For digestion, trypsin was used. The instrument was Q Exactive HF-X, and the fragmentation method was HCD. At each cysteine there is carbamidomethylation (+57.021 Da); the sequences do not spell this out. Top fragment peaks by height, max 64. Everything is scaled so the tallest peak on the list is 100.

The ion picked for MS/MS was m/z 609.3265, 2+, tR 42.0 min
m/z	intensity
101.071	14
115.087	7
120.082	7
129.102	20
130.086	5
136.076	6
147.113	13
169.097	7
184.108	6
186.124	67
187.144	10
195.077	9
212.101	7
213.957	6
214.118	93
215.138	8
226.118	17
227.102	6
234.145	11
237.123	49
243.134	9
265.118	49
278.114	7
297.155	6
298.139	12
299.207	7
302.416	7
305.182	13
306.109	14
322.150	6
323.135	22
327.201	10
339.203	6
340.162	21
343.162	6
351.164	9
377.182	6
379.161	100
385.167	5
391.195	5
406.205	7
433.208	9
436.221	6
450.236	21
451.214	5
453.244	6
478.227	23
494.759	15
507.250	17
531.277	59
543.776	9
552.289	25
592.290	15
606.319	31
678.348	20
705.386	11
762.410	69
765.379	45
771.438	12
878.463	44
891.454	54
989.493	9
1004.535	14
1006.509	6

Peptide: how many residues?
It contains 13 residues.

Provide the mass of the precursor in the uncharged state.
Neutral mass = 2 × (m/z − 1.00728) = 1216.638 Da.

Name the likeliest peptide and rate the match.
GGVLEGVVTSGSR
Probability: 99%

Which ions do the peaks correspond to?
186.124 a(3)
214.118 b(3)
299.207 a(4)
327.201 b(4)
406.205 y(4)
507.250 y(5)
606.319 y(6)
705.386 y(7)
762.410 y(8)
891.454 y(9)
1004.535 y(10)

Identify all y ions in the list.
y4, y5, y6, y7, y8, y9 and y10.

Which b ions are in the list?
b3 and b4.